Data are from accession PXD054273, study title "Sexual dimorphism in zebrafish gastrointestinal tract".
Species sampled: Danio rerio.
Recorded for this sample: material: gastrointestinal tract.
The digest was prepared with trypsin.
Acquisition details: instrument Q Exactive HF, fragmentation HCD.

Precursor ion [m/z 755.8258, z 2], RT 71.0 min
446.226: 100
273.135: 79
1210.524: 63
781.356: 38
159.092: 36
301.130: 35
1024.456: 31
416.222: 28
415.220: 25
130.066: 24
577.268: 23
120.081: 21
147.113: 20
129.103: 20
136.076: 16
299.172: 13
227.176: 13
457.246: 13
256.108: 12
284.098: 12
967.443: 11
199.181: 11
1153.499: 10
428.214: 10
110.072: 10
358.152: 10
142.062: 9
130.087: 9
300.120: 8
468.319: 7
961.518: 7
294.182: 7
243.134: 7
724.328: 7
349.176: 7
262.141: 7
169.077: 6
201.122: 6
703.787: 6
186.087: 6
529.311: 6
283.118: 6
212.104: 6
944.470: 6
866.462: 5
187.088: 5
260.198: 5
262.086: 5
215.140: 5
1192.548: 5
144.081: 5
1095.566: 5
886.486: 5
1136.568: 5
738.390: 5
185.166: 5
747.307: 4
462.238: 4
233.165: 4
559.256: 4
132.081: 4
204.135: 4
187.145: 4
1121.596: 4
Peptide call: NWGEGWGFMPSDK (confidence 99%)
PTMs: none
Calculated monoisotopic mass: 1509.6347 Da
Share of listed intensity explained: 61%
Backbone bonds with an ion: 10 of 12
What each peak is:
446.226: 100 y4
273.135: 79 a2
1210.524: 63 y11
781.356: 38 y7
159.092: 36 imm. W
301.130: 35 b2
1024.456: 31 y9
416.222: 28 none
415.220: 25 none
130.066: 24 none
577.268: 23 y5
120.081: 21 imm. F
147.113: 20 y1
129.103: 20 y1-H2O
136.076: 16 none
299.172: 13 none
227.176: 13 none
457.246: 13 none
256.108: 12 none
284.098: 12 none
967.443: 11 y8
199.181: 11 none
1153.499: 10 y10
428.214: 10 y4-H2O
110.072: 10 none
358.152: 10 b3
142.062: 9 none
130.087: 9 y1-NH3
300.120: 8 int PSD
468.319: 7 none
961.518: 7 none
294.182: 7 none
243.134: 7 none
724.328: 7 none
349.176: 7 y3
262.141: 7 y2
169.077: 6 none
201.122: 6 none
703.787: 6 none
186.087: 6 none
529.311: 6 none
283.118: 6 b2-H2O
212.104: 6 none
944.470: 6 none
866.462: 5 none
187.088: 5 none
260.198: 5 none
262.086: 5 none
215.140: 5 none
1192.548: 5 none
144.081: 5 none
1095.566: 5 none
886.486: 5 none
1136.568: 5 none
738.390: 5 none
185.166: 5 none
747.307: 4 precursor-NH3^2
462.238: 4 none
233.165: 4 none
559.256: 4 y5-H2O
132.081: 4 none
204.135: 4 none
187.145: 4 none
1121.596: 4 none